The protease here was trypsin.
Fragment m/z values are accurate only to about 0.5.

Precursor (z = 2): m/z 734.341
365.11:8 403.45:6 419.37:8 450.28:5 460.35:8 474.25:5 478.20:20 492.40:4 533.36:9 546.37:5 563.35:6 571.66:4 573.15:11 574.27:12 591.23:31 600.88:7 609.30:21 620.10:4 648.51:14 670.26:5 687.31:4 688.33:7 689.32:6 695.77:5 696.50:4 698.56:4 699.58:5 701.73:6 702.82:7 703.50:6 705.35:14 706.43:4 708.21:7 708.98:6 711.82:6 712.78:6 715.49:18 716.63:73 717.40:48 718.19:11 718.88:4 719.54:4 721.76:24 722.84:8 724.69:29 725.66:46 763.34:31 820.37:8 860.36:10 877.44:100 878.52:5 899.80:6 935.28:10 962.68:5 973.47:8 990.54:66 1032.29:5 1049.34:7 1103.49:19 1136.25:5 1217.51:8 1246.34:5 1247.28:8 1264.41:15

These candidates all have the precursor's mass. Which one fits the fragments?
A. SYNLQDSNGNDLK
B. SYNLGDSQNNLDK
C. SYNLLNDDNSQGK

Chosen: C (SYNLLNDDNSQGK). b and y ions with a match: 8 for A, 6 for B and 18 for C.

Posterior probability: 99%
Explained peaks:
b(3)+ 365.11
y(4)+ 419.37
a(4)+ 450.28
b(4)-H2O+ 460.35
b(4)+ 478.20
y(5)+ 533.36
a(5)+ 563.35
b(5)-H2O+ 573.15
b(5)-NH3+ 574.27
b(5)+ 591.23
y(11)++ 609.30
y(6)+ 648.51
b(6)-H2O+ 687.31
b(6)-NH3+ 688.33
b(6)+ 705.35
b(6)+ iso1 706.43
parent-H2O++ 725.66
y(7)+ 763.34
b(7)+ 820.37
y(8)-NH3+ 860.36
y(8)+ 877.44
y(8)+ iso1 878.52
b(8)+ 935.28
y(9)-NH3+ 973.47
y(9)+ 990.54
b(9)-NH3+ 1032.29
b(9)+ 1049.34
y(10)+ 1103.49
y(11)+ 1217.51
b(11)+ 1264.41